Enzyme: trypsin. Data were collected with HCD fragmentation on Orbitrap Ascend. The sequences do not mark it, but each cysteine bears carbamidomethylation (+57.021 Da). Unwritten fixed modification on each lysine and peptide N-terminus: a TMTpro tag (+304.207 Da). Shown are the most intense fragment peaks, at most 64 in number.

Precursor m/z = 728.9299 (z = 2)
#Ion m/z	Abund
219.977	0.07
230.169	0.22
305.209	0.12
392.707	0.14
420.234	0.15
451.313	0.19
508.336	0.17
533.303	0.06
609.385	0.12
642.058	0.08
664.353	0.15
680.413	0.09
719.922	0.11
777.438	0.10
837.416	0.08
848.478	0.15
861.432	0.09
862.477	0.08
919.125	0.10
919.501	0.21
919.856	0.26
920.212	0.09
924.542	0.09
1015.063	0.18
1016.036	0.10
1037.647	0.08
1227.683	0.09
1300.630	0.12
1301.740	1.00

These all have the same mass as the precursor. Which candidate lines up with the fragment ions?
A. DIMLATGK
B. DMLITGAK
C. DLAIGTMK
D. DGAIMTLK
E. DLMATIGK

Option A. Count the b and y ions that match: 10 for A, 6 for B, 4 for C, 3 for D and 6 for E.

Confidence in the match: almost certain
Fragment assignments: 305.21 whole tag | 420.23 b1 | 451.31 y1 | 508.34 y2 | 609.39 y3 | 664.35 b3 | 680.41 y4 | 719.92 precursor-18^2 | 777.44 b4 | 848.48 b5 | 924.54 y6 | 1037.65 y7